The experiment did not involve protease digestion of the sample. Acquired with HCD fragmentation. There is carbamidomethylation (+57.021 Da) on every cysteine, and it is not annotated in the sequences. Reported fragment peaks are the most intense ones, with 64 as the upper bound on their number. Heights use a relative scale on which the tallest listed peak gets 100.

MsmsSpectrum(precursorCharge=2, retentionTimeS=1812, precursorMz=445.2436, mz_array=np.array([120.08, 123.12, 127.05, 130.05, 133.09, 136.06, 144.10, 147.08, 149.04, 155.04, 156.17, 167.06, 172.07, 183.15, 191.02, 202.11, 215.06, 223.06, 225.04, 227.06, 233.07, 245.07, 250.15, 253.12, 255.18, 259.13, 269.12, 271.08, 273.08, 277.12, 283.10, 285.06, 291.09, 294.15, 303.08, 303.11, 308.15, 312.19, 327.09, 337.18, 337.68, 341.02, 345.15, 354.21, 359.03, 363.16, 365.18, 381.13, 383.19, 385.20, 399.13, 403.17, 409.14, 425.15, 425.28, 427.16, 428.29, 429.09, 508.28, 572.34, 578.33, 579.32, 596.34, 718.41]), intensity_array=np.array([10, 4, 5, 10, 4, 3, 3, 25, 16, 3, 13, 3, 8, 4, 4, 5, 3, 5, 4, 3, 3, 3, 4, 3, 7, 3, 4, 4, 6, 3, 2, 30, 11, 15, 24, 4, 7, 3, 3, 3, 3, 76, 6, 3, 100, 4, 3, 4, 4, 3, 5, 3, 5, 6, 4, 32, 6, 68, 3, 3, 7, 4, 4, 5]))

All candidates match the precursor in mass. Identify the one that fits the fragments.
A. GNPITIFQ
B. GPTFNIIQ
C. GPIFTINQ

The peptide is GNPITIFQ (A). Matched b and y ions by option: 7 for A, 1 for B and 1 for C.

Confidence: confident, 99%
Identified fragments: 147.08 = y1, 294.15 = y2, 130.05 = y1-17, 120.08 = immonium F, 172.07 = b2, 578.33 = b6-18, 718.41 = y6, 596.34 = b6, 269.12 = b3, 508.28 = y4, 155.04 = b2-17, 365.18 = b4-17, 277.12 = y2-17